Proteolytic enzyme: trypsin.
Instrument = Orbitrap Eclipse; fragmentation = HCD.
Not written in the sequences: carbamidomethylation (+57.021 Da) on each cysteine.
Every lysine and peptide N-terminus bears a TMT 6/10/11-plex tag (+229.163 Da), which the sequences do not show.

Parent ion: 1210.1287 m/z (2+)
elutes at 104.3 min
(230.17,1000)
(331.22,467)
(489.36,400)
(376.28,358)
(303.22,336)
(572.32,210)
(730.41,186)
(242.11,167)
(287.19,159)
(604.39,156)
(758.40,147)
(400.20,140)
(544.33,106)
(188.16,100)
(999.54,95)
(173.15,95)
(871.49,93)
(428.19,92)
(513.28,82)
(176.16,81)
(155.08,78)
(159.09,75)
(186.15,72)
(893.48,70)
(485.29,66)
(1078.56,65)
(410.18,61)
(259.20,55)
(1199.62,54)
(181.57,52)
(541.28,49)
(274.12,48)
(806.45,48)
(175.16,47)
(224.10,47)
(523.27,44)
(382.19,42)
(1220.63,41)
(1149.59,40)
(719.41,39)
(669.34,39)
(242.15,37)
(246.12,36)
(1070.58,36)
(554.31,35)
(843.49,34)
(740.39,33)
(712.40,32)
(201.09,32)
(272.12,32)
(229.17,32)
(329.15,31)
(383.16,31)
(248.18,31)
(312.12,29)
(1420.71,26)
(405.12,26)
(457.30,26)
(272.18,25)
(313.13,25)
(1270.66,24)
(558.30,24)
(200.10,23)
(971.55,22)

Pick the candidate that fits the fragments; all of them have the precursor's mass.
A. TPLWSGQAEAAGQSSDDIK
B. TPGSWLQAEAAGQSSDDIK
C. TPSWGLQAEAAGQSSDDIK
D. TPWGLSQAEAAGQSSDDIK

B, TPGSWLQAEAAGQSSDDIK.

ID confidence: confident, 99%
Peak labels:
int PG 155.08
immonium W 159.09
int QA 200.10
int AE 201.09
int PGS-18 224.10
whole tag 230.17
int PGS 242.11
int LQ 242.15
int SW-28 246.12
int AEA 272.12
int SW 274.12
a1 303.22
int QAE 329.15
b1 331.22
y1 376.28
int SSDD 405.12
int PGSW 428.19
a3 457.30
b3 485.29
y2 489.36
int PGSWL 541.28
a4 544.33
b4-18 554.31
b4 572.32
y3 604.39
int PGSWLQ 669.34
y4 719.41
a5 730.41
b5-18 740.39
b5 758.40
y5 806.45
a6 843.49
b6 871.49
y6 893.48
a7 971.55
b7 999.54
b8 1070.58
y8 1078.56
y9 1149.59
b9 1199.62
y10 1220.63
b10 1270.66
y12 1420.71